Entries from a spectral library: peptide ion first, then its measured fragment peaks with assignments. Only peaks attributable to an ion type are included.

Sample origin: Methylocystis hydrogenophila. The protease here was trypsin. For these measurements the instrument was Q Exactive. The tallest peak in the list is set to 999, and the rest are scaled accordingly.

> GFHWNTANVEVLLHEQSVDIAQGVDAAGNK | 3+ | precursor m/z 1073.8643
318.177 186 y3
324.145 480 b3-18
342.156 999 b3
389.214 203 y4
460.252 339 y5
500.241 181 a4
528.235 275 b4
575.279 254 y6
642.278 194 b5
731.367 319 y8
859.424 151 y9
869.922 254 y17^2+
874.430 135 b15^2+
930.463 380 y10
938.459 144 b16^2+
1005.839 301 y28^3+
1027.480 135 b9
1043.546 292 y11
1068.193 296 p-17^3+
1089.026 252 b19^2+
1145.564 163 b20^2+
1156.514 136 b10
1158.575 325 y12
1181.082 128 b21^2+
1239.141 130 y24^2+
1255.587 181 b11
1257.631 134 y13
1338.171 120 y26-17^2+
1344.674 250 y14
1346.689 364 y26^2+
1368.667 177 b12
1439.717 347 y27^2+
1455.710 117 y15-17
1472.731 168 y15
1481.755 229 b13
1601.780 301 y16
1738.840 259 y17
Chance of being right: 99%

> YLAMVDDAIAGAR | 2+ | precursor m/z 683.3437
104.053 63 immonium M
136.076 805 immonium Y
157.133 331 int. LA-28
175.090 88 int. AM-28
175.119 73 y1
185.128 442 int. LA
203.085 112 int. AM
249.160 999 a2
256.165 69 int. AIA
277.154 725 b2
303.177 67 y3
348.192 566 b3
374.215 142 y4
487.298 75 y5
558.336 217 y6
673.363 234 y7
788.389 637 y8
887.458 622 y9
1018.497 460 y10
1089.535 948 y11
Chance of being right: 99%

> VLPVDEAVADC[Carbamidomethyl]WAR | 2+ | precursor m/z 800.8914
169.134 764 int. PV-28
175.119 306 y1
185.165 390 a2
197.129 367 int. PV
213.160 185 b2
312.155 465 int. PVD
316.116 124 int. DEA
441.199 263 int. PVDE
512.236 385 int. PVDEA
592.264 300 y4
611.305 213 int. PVDEAV
694.818 697 y12^2+
707.292 196 y5
778.330 876 y6
877.398 590 y7
948.438 423 y8
1077.480 255 y9
1192.506 999 y10
1291.569 182 y11
1388.631 537 y12
Chance of being right: 99%